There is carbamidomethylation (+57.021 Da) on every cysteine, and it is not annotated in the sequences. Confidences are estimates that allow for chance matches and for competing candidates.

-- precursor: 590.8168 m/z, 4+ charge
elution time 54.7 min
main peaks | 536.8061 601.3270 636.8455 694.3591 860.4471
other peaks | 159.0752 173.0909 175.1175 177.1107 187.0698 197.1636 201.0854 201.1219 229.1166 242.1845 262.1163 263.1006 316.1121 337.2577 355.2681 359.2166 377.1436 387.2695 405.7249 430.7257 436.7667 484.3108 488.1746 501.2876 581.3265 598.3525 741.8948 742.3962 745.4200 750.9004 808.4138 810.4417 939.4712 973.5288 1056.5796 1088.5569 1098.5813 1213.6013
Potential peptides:
  KLIENFDIDAEAESLREVIR, 0.99
Modified residues: none
Precursor mass error: -0.1 ppm
Cleavages seen: 14 of 19
Protein: DNA-directed RNA polymerase subunit beta' (rpoC, A0QS66)
Species: Mycolicibacterium smegmatis
Neutral mass: 2359.238 Da
Order not fixed by the main ion series: K1-L2, S14-E17, V18-I19
Fragment annotation: {"694.3591": "y(12)++", "636.8455": "y(11)++", "860.4471": "b(7)", "536.8061": "y(9)++", "601.3270": "y(10)++", "750.9004": "y(13)++", "808.4138": "y(14)++", "436.7667": "y(7)++", "355.2681": "b(3)", "501.2876": "y(8)++", "581.3265": "b(5)-NH3", "175.1175": "y(1)", "598.3525": "b(5)", "1088.5569": "b(9)", "201.1219": "internal SL", "484.3108": "b(4)", "973.5288": "b(8)", "229.1166": "internal DI", "745.4200": "b(6)", "742.3962": "y(13)-H2O++ isotope", "741.8948": "y(13)-H2O++", "159.0752": "internal DA-CO", "201.0854": "internal AE", "387.2695": "y(3)", "377.1436": "internal NFD", "187.0698": "internal DA", "263.1006": "internal FD", "262.1163": "internal NF", "430.7257": "b(7)++", "337.2577": "b(3)-H2O", "173.0909": "internal AE-CO", "316.1121": "internal DAE", "242.1845": "b(2)"}

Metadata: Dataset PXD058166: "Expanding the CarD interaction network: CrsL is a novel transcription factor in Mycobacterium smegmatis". This sample is of Mycolicibacterium smegmatis origin. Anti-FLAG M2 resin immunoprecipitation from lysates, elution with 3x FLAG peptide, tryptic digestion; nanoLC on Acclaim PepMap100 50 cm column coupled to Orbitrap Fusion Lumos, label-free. Sample conditions: material: cells; genotype: CarD-FLAG; treatment: anhydrotetracycline induction; dose: 1 ng/mL anhydrotetracycline; time: stationary phase (24 h); medium: Middlebrook 7H9 with 0.2% glycerol and 0.05% Tween 80; extract: anti-FLAG immunoprecipitation eluate. Protease for the digest: trypsin. Instrument: Orbitrap Fusion Lumos; fragmentation: HCD.